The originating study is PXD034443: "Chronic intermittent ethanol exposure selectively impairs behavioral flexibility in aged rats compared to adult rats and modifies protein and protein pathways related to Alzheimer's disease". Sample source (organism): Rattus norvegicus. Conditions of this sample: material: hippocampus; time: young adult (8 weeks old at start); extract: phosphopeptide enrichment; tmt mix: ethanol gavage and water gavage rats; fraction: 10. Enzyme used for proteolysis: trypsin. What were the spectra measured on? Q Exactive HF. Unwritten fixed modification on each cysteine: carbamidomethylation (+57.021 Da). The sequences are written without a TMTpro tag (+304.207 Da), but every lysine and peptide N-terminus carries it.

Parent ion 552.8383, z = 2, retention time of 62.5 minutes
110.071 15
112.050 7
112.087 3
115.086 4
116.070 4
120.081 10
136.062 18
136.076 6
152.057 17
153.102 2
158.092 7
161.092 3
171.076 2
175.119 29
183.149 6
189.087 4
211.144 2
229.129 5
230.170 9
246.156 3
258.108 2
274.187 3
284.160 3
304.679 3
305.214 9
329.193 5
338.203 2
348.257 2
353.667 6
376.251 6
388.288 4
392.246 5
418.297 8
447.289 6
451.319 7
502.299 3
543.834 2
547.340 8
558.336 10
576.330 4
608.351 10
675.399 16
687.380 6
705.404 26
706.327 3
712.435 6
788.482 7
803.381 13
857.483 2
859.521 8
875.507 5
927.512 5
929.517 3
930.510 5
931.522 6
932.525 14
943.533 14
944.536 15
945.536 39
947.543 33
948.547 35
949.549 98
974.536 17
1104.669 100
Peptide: LEQLAAR, probability 90%
Modifications: only the fixed ones; Error: -0.3 ppm; Share of listed intensity explained: 30%; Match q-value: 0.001; Order not fixed by the main ion series: none
Ion assignments: 112.09: imm. R-NH3, 158.09: y1-NH3, 175.12: y1, 229.13: y2-NH3, 246.16: y2, 305.21: intact tag, 418.30: b1, 543.83: prec-H2O²⁺, 547.34: b2, 558.34: y5, 675.40: b3, 687.38: y6, 788.48: b4, 859.52: b5, 1104.67: prec